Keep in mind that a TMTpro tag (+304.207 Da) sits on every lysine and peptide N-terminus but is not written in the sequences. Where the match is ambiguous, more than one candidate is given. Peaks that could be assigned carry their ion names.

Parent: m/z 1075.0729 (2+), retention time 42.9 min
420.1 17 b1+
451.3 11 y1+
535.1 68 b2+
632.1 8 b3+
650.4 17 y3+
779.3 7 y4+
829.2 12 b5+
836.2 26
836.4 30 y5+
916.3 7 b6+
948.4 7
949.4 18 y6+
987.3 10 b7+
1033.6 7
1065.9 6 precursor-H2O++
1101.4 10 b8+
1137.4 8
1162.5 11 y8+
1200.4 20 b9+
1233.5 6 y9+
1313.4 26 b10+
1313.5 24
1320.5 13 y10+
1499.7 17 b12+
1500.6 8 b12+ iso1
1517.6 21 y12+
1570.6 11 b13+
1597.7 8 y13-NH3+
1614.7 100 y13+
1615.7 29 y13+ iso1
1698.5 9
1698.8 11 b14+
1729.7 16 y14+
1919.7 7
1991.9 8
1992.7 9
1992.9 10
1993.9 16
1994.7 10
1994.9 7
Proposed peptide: DDPS[Dehydrated]QSANVLGEAQK 0.80; else DDPSQS[Dehydrated]ANVLGEAQK 0.10
Positional isomers that this scan does not fully resolve.
From protein: Immunoglobulin G-binding protein A (spa, P38507)
Species: Staphylococcus aureus

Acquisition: The sample material stems from Homo sapiens. Sample details: material: pluripotent stem cell chromatin; extract: anti-PCGF3+5 chromatin immunoprecipitation (RIME). Digestion was done with trypsin. Instrument used: Orbitrap Fusion Lumos. Fragmentation used: CID. The fragment scans are low resolution (about ±0.5 m/z).